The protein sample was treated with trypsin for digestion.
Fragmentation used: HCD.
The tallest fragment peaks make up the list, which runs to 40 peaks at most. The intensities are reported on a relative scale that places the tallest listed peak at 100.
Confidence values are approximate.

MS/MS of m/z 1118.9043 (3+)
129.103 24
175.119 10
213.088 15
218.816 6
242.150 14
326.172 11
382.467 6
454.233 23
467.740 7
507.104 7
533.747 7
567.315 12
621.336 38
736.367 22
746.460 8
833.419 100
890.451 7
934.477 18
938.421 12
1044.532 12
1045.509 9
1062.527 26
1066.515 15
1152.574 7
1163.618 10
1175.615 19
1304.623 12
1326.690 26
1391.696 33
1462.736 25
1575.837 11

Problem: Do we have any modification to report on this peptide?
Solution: Yes, namely deamidation on N24.

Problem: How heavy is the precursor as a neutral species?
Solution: 3353.691 Da, found by subtracting 1.00728 from the m/z and multiplying the difference by 3.

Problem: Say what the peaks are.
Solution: 175.119 is y1 | 213.088 is internal-PD | 242.150 is internal-LQ | 326.172 is internal-PDL | 454.233 is internal-PDLQ | 467.740 is y8 2+ | 567.315 is internal-PDLQI | 621.336 is y5 | 736.367 is y6 | 746.460 is b6 | 833.419 is y7 | 890.451 is b15 2+ | 934.477 is y8 | 1044.532 is y9-H2O | 1045.509 is y9-NH3 | 1062.527 is y9 | 1163.618 is b10 | 1175.615 is y10 | 1304.623 is y11 | 1326.690 is b11 | 1391.696 is y12 | 1462.736 is y13 | 1575.837 is y14

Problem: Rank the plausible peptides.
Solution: FLKPFISSDQYPDLQIASELQTPN(deam)GEFIR (confidence 98%)

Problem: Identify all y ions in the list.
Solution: y1, y5, y6, y7, y8, y9, y10, y11, y12, y13 and y14.

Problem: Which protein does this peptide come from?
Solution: Mitochondrial import inner membrane translocase subunit TIM54 (TIM54, P47045), residues 329 to 357.